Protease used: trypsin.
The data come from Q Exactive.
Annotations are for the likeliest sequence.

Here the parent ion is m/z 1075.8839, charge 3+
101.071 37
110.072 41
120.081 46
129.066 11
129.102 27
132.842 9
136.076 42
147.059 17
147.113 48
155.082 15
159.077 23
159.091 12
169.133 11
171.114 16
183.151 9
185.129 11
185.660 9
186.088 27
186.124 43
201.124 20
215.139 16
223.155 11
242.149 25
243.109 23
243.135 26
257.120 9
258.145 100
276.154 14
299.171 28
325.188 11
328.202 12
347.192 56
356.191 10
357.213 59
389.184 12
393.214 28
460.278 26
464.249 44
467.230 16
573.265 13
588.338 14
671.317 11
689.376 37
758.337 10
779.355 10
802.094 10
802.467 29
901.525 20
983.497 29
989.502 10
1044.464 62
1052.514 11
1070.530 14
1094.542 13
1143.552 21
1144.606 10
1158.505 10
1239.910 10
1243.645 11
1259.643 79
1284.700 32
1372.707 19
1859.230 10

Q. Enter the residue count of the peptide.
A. 29 residues in total.

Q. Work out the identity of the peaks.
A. imm Q = 101.071; y1-H2O = 129.102; y1 = 147.113; imm W = 159.091; b2 = 186.088; b3 = 243.109; y2-H2O = 258.145; y2 = 276.154; int. QGI = 299.171; y3 = 347.192; b4 = 356.191; int. LM(+15.99)Q = 389.184; y4 = 460.278; b5-NH3 = 467.230; y5 = 588.338; int. PLM(+15.99)QGQ = 671.317; y6 = 689.376; y7 = 802.467; y8 = 901.525; b9 = 983.497; b10-H2O = 1052.514; b10 = 1070.530; y10 = 1144.606; y11 = 1259.643; y12 = 1372.707

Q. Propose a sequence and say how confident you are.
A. GQGIQLEAWSPLM(+15.99)QGQLLDNEVLTQIAEK
Estimated probability: 0.99
Close rivals: none in contention

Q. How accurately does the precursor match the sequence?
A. The theoretical m/z is 1075.8869, which gives an error of -2.7 ppm.